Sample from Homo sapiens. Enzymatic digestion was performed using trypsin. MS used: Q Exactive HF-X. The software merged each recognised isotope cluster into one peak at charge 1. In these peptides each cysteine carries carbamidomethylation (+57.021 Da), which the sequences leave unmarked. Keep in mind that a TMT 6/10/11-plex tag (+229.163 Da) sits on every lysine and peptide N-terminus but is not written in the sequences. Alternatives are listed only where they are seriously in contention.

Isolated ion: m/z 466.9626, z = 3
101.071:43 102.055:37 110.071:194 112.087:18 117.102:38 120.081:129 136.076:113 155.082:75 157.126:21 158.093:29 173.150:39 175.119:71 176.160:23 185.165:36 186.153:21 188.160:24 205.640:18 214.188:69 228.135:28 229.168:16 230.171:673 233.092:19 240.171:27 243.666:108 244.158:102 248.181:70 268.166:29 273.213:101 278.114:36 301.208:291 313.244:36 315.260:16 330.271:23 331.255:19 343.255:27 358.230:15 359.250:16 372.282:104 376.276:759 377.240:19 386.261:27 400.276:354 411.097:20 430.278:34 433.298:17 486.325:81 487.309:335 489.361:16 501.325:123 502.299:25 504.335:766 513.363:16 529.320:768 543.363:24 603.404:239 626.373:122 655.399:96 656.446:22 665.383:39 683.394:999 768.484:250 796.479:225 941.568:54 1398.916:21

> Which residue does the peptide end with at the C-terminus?
K = lysine.

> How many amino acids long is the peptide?
9 residues in total.

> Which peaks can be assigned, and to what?
ion	m/z
y1	376.276
y2	504.335
y3	603.404
b1	301.208
b2	400.276
b3	529.320
b4	626.373
b5	683.394
b6	796.479
y1-NH3	359.250
y2-H2O	486.325
y2-NH3	487.309
y2-NH3^2	244.158
b5-H2O	665.383
a1	273.213
a2	372.282
a3	501.325
a5	655.399
a6	768.484
internal-PG	155.082
internal-VQ	228.135
internal-PGL	268.166
Q immonium	101.071
E immonium	102.055
cleaved tag	230.171

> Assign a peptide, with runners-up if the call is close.
AVEPGLVQK
Confidence in the match: 99%

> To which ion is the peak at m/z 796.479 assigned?
The ion b6 gives the peak at m/z 796.479; it corresponds to the first 6 residues (AVEPGL), charge 1+.